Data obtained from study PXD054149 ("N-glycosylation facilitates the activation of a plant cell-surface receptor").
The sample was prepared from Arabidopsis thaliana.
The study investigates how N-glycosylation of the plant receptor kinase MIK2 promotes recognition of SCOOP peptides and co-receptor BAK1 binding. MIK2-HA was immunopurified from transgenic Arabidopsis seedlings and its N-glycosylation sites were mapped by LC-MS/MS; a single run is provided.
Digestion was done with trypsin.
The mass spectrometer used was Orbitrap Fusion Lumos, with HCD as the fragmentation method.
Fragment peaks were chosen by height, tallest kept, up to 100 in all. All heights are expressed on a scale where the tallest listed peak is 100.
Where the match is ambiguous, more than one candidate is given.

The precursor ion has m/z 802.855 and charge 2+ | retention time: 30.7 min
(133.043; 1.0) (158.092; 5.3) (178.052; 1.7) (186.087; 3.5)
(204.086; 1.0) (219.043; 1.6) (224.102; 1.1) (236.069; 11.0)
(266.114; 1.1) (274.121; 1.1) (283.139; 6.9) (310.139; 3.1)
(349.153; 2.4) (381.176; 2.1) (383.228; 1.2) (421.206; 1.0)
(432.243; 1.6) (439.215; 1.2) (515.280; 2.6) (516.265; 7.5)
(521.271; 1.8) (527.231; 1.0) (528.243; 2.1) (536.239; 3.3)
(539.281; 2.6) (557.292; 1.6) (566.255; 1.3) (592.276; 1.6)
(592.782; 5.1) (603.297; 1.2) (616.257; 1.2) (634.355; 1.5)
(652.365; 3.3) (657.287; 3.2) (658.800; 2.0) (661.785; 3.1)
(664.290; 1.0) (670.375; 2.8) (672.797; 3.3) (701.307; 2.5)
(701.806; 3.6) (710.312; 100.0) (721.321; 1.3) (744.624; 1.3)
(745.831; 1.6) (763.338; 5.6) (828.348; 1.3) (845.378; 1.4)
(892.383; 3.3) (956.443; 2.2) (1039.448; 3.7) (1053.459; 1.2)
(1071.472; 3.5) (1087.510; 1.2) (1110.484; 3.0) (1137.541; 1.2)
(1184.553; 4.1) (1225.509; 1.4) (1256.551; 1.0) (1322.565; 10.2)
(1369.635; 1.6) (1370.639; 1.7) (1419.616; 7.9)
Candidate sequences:
  NAPPDAFEGNKDLC(+57.02)G, probability 99%
Formula: C67H101N19O25S | Matched intensity: 73% | Bonds covered: 11 of 14 | Neutral mass: 1603.695 Da | Specificity: one end was not made by the enzyme | Stretches of unproven order: G9-N10, K11-D12, C14-G15
Interpreted peaks:
133.04: imm(C(cam))
158.09: a2
186.09: b2
236.07: y2
266.11: b3-NH3
274.12: internal LC(+57.02)
283.14: b3
310.14: internal PPD
349.15: y3
381.18: internal APPD
528.24: internal PPDAF
566.26: b6
592.28: y5
657.29: internal PPDAFE
661.79: y12++
701.31: y13-H2O++
701.81: y13-H2O++ M+1
710.31: y13++
745.83: y14++
763.34: y7
892.38: y8
1039.45: y9
1110.48: y10
1225.51: y11
1256.55: b12
1322.57: y12
1369.64: b13
1370.64: b13 M+1
1419.62: y13